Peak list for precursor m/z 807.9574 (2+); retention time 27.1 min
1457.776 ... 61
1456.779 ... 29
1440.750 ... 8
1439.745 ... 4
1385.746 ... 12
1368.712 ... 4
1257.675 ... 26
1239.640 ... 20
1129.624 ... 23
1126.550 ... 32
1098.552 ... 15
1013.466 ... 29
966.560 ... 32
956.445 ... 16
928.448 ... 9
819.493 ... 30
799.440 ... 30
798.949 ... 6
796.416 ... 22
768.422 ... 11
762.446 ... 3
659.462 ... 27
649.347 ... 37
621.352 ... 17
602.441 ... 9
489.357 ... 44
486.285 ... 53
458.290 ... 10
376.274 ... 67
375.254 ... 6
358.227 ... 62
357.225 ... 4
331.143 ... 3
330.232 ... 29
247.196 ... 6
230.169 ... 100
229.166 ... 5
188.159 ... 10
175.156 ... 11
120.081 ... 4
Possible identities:
  [TMT6plex]-QQYFC[Carbamidomethyl]GILK[TMT6plex] (0.99)
Molecular formula: C69[13C]8H121N15[15N]2O18S
Calculated mass: 1613.9005 Da
Explained intensity: 82%
Cleavages seen: 8 of 8
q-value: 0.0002
Taxon: Gallus gallus
Order not fixed by the main ion series: none
Matched peaks: 120.081 imm F; 230.169 cleaved tag; 330.232 y4++; 331.143 C[Carbamidomethyl]GI internal; 358.227 b1+; 376.274 y1+; 458.290 a2+; 486.285 b2+; 489.357 y2+; 602.441 y3+; 621.352 a3+; 649.347 b3+; 659.462 y4+; 768.422 a4+; 796.416 b4+; 798.949 prec-H2O++; 799.440 prec-NH3++; 819.493 y5+; 928.448 a5+; 956.445 b5+; 966.560 y6+; 1013.466 b6+; 1098.552 a7+; 1126.550 b7+; 1129.624 y7+; 1239.640 b8+; 1257.675 y8+

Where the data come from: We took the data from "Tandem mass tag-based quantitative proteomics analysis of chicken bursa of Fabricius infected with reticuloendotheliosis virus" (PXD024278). The material is from Gallus gallus. Sample conditions: strain: specific-pathogen-free chicken; material: bursa of Fabricius; fraction: 5. The digesting enzyme was trypsin. Note that the data were acquired on Q Exactive Plus with HCD fragmentation.